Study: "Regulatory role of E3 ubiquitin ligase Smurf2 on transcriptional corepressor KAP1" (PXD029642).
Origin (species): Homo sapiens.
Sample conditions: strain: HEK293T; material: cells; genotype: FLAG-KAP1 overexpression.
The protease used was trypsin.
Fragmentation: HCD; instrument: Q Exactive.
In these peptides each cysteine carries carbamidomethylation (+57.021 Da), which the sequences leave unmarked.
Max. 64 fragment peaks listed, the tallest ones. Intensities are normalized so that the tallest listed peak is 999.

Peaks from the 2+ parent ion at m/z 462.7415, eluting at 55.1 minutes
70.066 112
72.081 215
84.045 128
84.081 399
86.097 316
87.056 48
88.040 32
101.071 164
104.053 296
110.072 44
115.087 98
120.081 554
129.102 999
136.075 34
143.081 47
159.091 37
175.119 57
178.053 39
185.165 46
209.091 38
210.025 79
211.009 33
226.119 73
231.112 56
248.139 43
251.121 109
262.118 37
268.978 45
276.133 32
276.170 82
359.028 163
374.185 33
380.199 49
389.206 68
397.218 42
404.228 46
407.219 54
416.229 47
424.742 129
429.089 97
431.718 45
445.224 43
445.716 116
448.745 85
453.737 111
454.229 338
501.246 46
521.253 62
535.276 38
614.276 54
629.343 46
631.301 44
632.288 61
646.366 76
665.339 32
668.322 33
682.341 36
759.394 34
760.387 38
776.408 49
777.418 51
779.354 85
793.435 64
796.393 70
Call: KM(+15.99)KMTNR (confidence 75%) or KMKM(+15.99)TNR (confidence 20%)
Organism: Homo sapiens
Assigned peaks (best match): 84.081: Imm-K-NH3, 454.229: precursor-NH3^2+, 104.053: Imm-M, 453.737: precursor-H2O^2+, 779.354: y6-NH3, 796.393: y6, 521.253: y4, 175.119: y1, 87.056: Imm-N, 404.228: b3, 248.139: a2, 535.276: b4, 276.133: b2